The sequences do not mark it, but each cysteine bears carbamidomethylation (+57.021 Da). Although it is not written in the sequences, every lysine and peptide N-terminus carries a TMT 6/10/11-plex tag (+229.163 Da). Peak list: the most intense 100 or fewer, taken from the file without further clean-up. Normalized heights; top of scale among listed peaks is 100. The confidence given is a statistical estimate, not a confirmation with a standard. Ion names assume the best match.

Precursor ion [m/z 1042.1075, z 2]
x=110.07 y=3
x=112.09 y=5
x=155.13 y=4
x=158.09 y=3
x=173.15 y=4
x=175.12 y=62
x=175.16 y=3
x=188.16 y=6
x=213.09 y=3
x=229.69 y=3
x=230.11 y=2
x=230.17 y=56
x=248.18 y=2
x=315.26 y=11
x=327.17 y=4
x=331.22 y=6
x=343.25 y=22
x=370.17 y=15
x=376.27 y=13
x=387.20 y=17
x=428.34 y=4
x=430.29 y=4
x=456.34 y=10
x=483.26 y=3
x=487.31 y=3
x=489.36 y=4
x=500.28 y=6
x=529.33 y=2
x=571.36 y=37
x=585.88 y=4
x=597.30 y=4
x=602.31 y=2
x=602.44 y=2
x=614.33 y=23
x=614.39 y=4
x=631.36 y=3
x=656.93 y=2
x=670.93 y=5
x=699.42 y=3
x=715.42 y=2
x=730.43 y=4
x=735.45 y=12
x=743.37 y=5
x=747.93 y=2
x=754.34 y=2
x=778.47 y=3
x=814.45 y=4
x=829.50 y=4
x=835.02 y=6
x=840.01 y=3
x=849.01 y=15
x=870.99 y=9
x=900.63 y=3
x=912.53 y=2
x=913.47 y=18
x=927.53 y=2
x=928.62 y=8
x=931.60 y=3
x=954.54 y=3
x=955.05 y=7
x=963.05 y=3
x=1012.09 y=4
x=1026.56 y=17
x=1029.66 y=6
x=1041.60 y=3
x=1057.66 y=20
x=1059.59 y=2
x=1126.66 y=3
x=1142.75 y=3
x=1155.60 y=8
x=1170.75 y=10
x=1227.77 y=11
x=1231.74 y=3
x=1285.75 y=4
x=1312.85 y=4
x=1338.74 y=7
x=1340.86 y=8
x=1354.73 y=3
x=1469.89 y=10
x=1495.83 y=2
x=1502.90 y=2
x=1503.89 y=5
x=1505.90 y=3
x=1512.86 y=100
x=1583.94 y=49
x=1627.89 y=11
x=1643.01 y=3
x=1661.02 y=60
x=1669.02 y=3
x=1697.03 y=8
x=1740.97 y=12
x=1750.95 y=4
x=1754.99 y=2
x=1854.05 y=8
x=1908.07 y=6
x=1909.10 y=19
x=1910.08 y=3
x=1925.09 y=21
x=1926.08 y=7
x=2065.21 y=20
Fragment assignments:
175.12  y1+ +R
387.20  y3+ +PD
500.28  y4+ +L
614.33  y5+ +N
743.37  y6+ +E
913.47  y8+ +GI
1026.56  y9+ +I
1155.60  y10+ +E
1512.86  y11+ +K
1627.89  y12+ +D
814.45  y12++
1740.97  y13+ +I
870.99  y13++
343.25  b1+ +L
456.34  b2+ +I
571.36  b3+ +D
928.62  b4+ +K
1057.66  b5+ +E
1170.75  b6+ +I
1227.77  b7+ +G
614.39  b7++
1340.86  b8+ +I
670.93  b8++
1469.89  b9+ +E
735.45  b9++
1583.94  b10+ +N
1697.03  b11+ +L
849.01  b11++
1909.10  b13+ +PD
955.05  b13++
158.09  y1-NH3+
370.17  y3-NH3+
483.26  y4-NH3+
597.30  y5-NH3+
1495.83  y11-NH3+
747.93  y11-H2O++
840.01  b11-H2O++
315.26  a1+
428.34  a2+
900.63  a4+
1029.66  a5+
1312.85  a8+
1669.02  a11+
213.09  internal PD
487.31  internal KE
715.42  internal IDKE
112.09  imm R-NH3
230.17  cleaved tag
Proposed sequence: LIDKEIGIENLPDR, 0.99
Molecular formula: C87[13C]8H161N21[15N]2O28
Monoisotopic mass: 2082.2090 Da
Explained intensity: 70%
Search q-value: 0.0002
Protein match: Probable cell division protein WhiA (whiA, Q7A2U9)
Neutral mass: 2082.200 Da
Stretches of unproven order: P12-D13

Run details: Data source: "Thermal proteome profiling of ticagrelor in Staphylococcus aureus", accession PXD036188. Organism(s): Staphylococcus aureus. Cells or lysate treated with ticagrelor doses, heated across a temperature range; soluble protein collected, processed by modified SP3, trypsin-digested, TMT-labelled, analysed by shotgun LC-MS/MS on a Q Exactive Orbitrap. Sample conditions: tmt mix: ticagrelor doses and temperatures (2D thermal proteome profiling). Cleaved with trypsin. The experiment used Q Exactive as its mass spectrometer.